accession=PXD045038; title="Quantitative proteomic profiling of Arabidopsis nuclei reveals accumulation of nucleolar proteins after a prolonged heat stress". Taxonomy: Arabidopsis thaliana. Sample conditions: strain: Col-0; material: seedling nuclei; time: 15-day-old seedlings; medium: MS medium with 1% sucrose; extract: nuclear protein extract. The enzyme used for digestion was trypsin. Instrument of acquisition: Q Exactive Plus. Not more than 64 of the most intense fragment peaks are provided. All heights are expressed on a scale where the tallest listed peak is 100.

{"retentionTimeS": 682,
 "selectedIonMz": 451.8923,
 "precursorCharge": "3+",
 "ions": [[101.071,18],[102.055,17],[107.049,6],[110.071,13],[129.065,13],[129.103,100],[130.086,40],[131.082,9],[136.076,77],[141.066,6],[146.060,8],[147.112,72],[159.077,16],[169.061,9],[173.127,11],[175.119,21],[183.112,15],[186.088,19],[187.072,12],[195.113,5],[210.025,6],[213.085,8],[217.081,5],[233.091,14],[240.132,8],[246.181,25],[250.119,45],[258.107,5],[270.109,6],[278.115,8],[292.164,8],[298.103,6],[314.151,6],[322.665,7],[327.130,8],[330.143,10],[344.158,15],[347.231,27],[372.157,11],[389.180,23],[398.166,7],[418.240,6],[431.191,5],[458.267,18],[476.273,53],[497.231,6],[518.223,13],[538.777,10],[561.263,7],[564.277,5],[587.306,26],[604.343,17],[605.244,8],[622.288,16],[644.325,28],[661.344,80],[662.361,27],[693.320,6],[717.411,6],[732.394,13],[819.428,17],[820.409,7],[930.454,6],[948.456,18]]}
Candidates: {"NYKESAGQETVK": "99%"}
Mods: none | Calculated monoisotopic mass: 1352.6572 Da | Intensity explained: 75% | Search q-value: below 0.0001 | Species: Arabidopsis thaliana | Observed mass: 1352.655 Da
Matched peaks: Q immonium = 101.071; E immonium = 102.055; internal AG = 129.065; y1-H2O = 129.103; y1-NH3 = 130.086; internal SA-CO = 131.082; Y immonium = 136.076; internal SA-H2O = 141.066; y1 = 147.112; internal SA = 159.077; internal GQ = 186.088; internal ES = 217.081; y2 = 246.181; a2 = 250.119; internal QE = 258.107; b2 = 278.115; internal YK = 292.164; y6-NH3++ = 322.665; internal SAGQ = 344.158; y3 = 347.231; b3-NH3 = 389.180; b8-NH3++ = 431.191; y4-H2O = 458.267; y4 = 476.273; b4-NH3 = 518.223; y10++ = 538.777; y5-NH3 = 587.306; b5 = 622.288; y6-NH3 = 644.325; y6 = 661.344; b6 = 693.320; y7 = 732.394; y8 = 819.428; y9-H2O = 930.454; y9 = 948.456